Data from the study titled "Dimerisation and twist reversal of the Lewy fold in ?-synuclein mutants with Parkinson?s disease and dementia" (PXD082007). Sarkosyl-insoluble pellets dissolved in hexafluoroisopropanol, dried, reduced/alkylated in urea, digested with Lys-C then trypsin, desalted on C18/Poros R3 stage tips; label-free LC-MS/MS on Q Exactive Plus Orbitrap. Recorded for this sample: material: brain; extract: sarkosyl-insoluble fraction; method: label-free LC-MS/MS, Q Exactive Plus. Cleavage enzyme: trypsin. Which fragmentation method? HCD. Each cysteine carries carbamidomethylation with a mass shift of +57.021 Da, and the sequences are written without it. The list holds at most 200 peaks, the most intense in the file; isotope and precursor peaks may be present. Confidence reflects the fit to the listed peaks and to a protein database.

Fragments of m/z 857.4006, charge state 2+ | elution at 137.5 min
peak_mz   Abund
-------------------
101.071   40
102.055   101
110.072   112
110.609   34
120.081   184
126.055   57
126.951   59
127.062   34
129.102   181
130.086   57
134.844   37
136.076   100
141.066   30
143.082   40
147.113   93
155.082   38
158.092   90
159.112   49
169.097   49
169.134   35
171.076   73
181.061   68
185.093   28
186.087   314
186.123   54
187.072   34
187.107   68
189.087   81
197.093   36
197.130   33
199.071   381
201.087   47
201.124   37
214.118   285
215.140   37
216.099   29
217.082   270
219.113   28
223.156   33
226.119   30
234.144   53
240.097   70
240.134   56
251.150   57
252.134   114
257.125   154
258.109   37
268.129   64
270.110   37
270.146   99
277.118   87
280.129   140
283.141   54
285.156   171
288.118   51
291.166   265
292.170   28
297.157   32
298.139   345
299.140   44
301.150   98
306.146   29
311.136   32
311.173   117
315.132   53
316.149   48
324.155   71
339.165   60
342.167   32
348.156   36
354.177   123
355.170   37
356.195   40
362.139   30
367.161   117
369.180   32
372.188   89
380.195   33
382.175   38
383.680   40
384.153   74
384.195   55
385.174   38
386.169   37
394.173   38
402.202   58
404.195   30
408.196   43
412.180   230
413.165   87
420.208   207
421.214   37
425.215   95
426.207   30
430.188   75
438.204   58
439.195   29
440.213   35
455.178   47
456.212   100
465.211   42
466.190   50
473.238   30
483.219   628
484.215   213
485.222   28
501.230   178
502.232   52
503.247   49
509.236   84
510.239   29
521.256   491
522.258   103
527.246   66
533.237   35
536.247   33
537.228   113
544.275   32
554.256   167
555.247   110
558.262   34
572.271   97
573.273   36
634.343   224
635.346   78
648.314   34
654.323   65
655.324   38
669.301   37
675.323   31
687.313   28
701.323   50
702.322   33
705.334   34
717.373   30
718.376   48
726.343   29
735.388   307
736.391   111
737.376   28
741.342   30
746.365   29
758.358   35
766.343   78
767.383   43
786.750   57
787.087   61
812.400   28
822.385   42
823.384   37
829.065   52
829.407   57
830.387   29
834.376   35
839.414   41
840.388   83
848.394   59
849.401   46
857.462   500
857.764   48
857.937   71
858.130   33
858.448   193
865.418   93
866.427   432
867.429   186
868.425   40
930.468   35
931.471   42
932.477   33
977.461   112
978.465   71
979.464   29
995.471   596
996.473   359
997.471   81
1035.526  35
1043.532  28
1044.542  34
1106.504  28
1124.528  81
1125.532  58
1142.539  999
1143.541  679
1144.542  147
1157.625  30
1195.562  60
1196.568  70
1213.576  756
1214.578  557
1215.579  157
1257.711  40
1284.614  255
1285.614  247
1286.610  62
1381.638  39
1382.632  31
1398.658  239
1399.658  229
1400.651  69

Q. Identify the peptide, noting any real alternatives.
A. ESVNAAFEMTLTEGSK
Reliability: confident, 99%

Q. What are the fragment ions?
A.
mz,ion
102.055,a1
120.081,imm F
129.102,y1-H2O
130.086,y1-NH3
143.082,AA internal
147.113,y1
158.092,NA-CO internal
159.112,SV-CO internal
169.097,SV-H2O internal
186.087,NA internal
186.123,VN-CO internal
187.072,EG internal
187.107,SV internal
189.087,a2
197.130,TL-H2O internal
199.071,b2-H2O
214.118,VN internal
215.140,TL internal
217.082,b2
219.113,AF internal
234.144,y2
257.125,NAA internal
270.110,TEG-H2O internal
277.118,FE internal
283.141,SVN-H2O internal
285.156,VNA internal
288.118,TEG internal
291.166,y3
292.170,y3 M+1
298.139,b3-H2O
299.140,b3-H2O M+1
301.150,SVN internal
316.149,b3
348.156,AFE internal
356.195,VNAA internal
362.139,EMT internal
372.188,SVNA internal
402.202,y4-H2O
404.195,NAAF internal
412.180,b4-H2O
413.165,b4-NH3
420.208,y4
421.214,y4 M+1
473.238,a5
483.219,b5-H2O
501.230,b5
502.232,b5 M+1
503.247,y5-H2O
521.256,y5
522.258,y5 M+1
544.275,a6
554.256,b6-H2O
572.271,b6
573.273,b6 M+1
634.343,y6
635.346,y6 M+1
701.323,b7-H2O
702.322,b7-H2O M+1
717.373,y7-H2O
735.388,y7
736.391,y7 M+1
866.427,y8
867.429,y8 M+1
868.425,y8 M+2
977.461,y9-H2O
978.465,y9-H2O M+1
979.464,y9-H2O M+2
995.471,y9
996.473,y9 M+1
997.471,y9 M+2
1124.528,y10-H2O
1125.532,y10-H2O M+1
1142.539,y10
1143.541,y10 M+1
1144.542,y10 M+2
1195.562,y11-H2O
1196.568,y11-H2O M+1
1213.576,y11
1214.578,y11 M+1
1215.579,y11 M+2
1284.614,y12
1285.614,y12 M+1
1286.610,y12 M+2
1381.638,y13-NH3
1382.632,y13-NH3 M+1
1398.658,y13
1399.658,y13 M+1
1400.651,y13 M+2